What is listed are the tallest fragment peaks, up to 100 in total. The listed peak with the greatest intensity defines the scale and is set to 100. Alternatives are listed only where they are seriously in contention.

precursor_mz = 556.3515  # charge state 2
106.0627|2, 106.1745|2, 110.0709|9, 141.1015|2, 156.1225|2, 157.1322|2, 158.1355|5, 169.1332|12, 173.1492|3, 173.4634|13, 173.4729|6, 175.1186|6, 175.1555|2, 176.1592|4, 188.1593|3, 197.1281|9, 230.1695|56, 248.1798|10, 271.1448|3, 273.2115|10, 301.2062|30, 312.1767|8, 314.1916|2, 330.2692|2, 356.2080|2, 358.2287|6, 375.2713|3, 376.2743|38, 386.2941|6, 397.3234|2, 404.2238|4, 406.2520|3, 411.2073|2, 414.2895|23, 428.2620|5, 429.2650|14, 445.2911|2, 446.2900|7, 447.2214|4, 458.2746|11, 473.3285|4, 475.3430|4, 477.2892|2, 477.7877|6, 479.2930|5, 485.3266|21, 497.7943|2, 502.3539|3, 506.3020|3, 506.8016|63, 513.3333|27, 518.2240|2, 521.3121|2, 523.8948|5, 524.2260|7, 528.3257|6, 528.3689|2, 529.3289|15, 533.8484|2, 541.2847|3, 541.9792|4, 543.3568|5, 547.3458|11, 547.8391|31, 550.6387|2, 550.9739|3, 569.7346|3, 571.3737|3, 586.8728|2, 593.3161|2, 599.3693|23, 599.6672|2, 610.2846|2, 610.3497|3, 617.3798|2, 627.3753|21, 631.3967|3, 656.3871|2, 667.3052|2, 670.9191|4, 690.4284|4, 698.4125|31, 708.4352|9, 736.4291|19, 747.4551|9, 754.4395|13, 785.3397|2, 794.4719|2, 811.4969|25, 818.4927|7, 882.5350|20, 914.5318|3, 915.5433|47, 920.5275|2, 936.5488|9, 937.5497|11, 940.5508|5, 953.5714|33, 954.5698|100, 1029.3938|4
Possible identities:
#1 [+229.1629]-AGGLAHK[+229.1629] [95%]
Mods: a TMT 6/10/11-plex tag on the N-terminus and a TMT 6/10/11-plex tag on K7
Error: -2.8 ppm
Share of listed intensity explained: 30%
Protein match: Phytanoyl-CoA dioxygenase family protein (CTHT_0043100, G0SAQ3)
Neutral mass: 1110.688 Da
Stretches of unproven order: G3-A5
Explained peaks: 110.0709 = H immonium, 230.1695 = whole tag, 273.2115 = a1+, 301.2062 = b1+, 358.2287 = b2+, 376.2743 = y1+, 406.2520 = y6++, 513.3333 = y2+, 547.3458 = precursor-H2O++, 547.8391 = precursor-NH3++, 571.3737 = a5+, 599.3693 = b5+, 708.4352 = a6+, 736.4291 = b6+, 794.4719 = y6-NH3+, 811.4969 = y6+

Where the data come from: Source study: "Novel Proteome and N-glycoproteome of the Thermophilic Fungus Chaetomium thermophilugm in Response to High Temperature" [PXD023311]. The sample originates from Thermochaetoides thermophila. The sample: strain: CGMCC 3.17990; material: mycelium; medium: CCM medium; time: 3 days growth; temperature: 30, 50 and 55 °C mixed in one TMT set; fraction: 16. enzyme=trypsin. Instrument: Q Exactive Plus (fragmentation by HCD).